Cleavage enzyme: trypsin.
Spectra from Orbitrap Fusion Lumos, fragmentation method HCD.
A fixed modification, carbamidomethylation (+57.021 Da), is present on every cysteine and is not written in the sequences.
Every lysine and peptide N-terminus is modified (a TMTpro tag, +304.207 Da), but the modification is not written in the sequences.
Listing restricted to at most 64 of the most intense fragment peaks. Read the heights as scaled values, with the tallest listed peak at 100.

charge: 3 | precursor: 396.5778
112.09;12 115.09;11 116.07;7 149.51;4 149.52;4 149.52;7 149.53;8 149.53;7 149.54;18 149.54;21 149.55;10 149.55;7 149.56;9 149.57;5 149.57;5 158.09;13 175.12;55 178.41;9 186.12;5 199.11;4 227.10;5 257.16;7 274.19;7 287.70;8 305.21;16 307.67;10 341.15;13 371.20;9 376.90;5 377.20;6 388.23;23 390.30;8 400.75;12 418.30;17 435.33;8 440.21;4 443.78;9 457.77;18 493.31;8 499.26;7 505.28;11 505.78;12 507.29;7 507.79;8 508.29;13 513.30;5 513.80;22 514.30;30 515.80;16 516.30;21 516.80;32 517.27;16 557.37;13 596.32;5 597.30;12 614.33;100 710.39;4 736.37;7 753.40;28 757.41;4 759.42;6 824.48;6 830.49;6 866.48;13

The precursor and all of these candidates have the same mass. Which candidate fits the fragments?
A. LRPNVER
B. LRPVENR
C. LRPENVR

The answer is C.

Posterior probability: 0.99
Interpreted peaks: y1+ at 175.12, y2+ at 274.19, y3+ at 388.23, y4+ at 517.27, y5+ at 614.33, y5++ at 307.67, b1+ at 418.30, b2++ at 287.70, b4++ at 400.75, b5++ at 457.77, y1-NH3+ at 158.09, y2-NH3+ at 257.16, y3-NH3+ at 371.20, y4-H2O+ at 499.26, y5-H2O+ at 596.32, y5-NH3+ at 597.30, y6-NH3+ at 753.40, y6-NH3++ at 377.20, b2-NH3+ at 557.37, a1+ at 390.30, int(PE-CO) at 199.11, int(PE) at 227.10, int(PEN) at 341.15, int(PENV) at 440.21, immonium R-NH3 at 112.09, cleaved tag at 305.21